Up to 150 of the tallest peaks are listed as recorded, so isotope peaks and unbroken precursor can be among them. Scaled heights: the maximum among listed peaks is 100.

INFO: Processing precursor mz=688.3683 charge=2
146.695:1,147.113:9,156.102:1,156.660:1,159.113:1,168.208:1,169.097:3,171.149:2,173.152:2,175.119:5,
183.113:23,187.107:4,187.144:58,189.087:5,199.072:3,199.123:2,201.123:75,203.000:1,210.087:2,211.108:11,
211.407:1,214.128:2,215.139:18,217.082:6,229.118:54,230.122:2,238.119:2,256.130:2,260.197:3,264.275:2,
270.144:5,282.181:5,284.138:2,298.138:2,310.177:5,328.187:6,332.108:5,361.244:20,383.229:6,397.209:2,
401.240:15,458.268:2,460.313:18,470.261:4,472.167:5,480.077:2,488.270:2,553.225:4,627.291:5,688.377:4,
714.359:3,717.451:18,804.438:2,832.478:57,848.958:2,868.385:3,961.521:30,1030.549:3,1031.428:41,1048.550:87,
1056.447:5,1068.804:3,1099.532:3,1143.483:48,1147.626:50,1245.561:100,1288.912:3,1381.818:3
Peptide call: EVVSEDGTVVTIK
Confidence: confident, 99%
Modified residues: none; Precursor mass error: -1.6 ppm; From protein: Kelch domain-containing protein 4 (Klhdc4, Q921I2); Residues the ladder does not order: E1-V2, G7-V9
Explained peaks: 1048.550 -> y(10) | 201.123 -> a(2) | 187.144 -> internal TI-CO | 832.478 -> y(8) | 229.118 -> b(2) | 1147.626 -> y(11) | 961.521 -> y(9) | 361.244 -> y(3) | 215.139 -> internal TI | 460.313 -> y(4) | 717.451 -> y(7) | 401.240 -> internal TVVT | 211.108 -> b(2)-H2O | 147.113 -> y(1) | 328.187 -> b(3) | 217.082 -> internal SE | 332.108 -> internal SED | 310.177 -> b(3)-H2O | 189.087 -> internal SE-CO | 187.107 -> internal VS | 260.197 -> y(2) | 169.097 -> internal VS-H2O | 1030.549 -> y(10)-H2O | 199.072 -> internal SE-H2O | 397.209 -> b(4)-H2O | 230.122 -> b(2) isotope | 159.113 -> internal VS-CO

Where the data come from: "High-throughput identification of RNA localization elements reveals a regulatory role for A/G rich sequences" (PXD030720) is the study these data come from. Species sampled: Mus musculus. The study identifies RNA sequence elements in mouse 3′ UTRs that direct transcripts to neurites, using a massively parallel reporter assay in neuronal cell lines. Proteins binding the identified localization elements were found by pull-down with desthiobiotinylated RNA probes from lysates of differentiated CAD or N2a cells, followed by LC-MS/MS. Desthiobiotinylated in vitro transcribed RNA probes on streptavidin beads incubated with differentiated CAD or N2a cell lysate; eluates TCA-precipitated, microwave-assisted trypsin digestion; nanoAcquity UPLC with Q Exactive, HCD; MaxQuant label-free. Conditions of this sample: material: RNA pull-down eluate from differentiated neuronal cell lysate; extract: desthiobiotinylated RNA affinity purification. Proteins were cut into peptides with trypsin. Acquisition was done on Q Exactive HF. Charge deconvolution was applied to those fragments whose charge was readable.